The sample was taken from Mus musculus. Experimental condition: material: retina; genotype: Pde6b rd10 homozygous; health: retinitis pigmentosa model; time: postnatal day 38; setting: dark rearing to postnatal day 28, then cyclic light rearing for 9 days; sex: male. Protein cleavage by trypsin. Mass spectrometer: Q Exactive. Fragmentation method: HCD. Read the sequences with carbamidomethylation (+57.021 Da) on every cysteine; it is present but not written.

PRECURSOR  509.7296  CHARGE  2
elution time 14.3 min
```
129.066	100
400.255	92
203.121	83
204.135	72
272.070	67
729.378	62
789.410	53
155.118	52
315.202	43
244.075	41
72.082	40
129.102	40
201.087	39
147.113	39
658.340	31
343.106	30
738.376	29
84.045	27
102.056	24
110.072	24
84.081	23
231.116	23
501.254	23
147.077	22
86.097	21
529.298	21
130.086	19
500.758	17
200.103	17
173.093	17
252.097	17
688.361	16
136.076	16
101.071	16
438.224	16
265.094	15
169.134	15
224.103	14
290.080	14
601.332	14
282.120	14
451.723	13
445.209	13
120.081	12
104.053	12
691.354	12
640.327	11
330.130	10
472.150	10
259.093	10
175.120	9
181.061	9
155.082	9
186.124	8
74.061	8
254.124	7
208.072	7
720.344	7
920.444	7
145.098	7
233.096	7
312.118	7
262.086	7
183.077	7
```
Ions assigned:
y1+ +K	147.113
y2+ +G	204.135
y4+ +PV	400.255
y5+ +E	529.298
y6+ +E	658.340
y7+ +A	729.378
y8++ +C	445.209
b2+ +EC	290.080
y1-H2O+	129.102
y1-NH3+	130.086
y2-H2O+	186.124
y6-H2O+	640.327
b2-H2O+	272.070
b3-H2O+	343.106
b4-H2O+	472.150
a1+	102.056
a2+	262.086
int AEE-H2O	312.118
int AEE	330.130
Imm-V	72.082
Imm-E-H2O	84.045
Imm-K-NH3	84.081
Possible sequences:
1. ECAEEPVGK	confident, 99%
Modified residues: only the fixed ones; Calculated monoisotopic mass: 1017.4437 Da; Source protein: Golgi apparatus protein 1 (Glg1, Q61543); Position in protein: 185-193; Organism: Mus musculus; Precursor neutral mass: 1017.445 Da; Residues the ladder does not order: P6-V7